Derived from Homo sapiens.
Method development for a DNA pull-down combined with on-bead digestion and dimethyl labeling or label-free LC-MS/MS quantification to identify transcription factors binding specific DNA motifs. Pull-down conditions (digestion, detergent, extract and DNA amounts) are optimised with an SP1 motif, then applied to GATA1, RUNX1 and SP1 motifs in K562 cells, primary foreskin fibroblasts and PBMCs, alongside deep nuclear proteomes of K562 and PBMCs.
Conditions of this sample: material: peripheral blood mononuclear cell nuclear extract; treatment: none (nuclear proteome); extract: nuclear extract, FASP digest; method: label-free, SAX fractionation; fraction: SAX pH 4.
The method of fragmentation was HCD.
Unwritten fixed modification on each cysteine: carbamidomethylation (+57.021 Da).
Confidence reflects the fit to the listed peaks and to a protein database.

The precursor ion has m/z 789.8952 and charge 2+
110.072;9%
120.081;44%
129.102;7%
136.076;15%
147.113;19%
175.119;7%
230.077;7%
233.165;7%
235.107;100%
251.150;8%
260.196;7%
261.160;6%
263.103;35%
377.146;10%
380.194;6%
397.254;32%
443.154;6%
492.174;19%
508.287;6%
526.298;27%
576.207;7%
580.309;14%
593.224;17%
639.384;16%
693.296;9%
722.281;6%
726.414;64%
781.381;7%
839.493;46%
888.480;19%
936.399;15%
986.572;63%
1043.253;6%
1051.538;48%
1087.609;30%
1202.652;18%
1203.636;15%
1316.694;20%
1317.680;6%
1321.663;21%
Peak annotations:
235.107 a2
726.414 y6
986.572 y8
839.493 y7
120.081 imm. F
263.103 b2
397.254 y3
1087.609 y9
526.298 y4
1316.694 y11
147.113 y1
492.174 b4
1202.652 y10
593.224 b5
639.384 y5
377.146 b3
110.072 imm. H
251.150 internal HL
230.077 internal ND
233.165 internal FL-CO
781.381 parent-NH3²⁺
260.196 y2
129.102 y1-H2O
261.160 internal FL
380.194 internal IEH
722.281 b6-H2O
508.287 y4-H2O
Sequence: DFNDTFLSIEHLK (99%)
Chemical formula: C72H107N17O23
Calculated monoisotopic mass: 1577.7726 Da
Share of listed intensity explained: 77%
Cleavages seen: 11 of 12
Protein's organism: Homo sapiens
Neutral mass: 1577.776 Da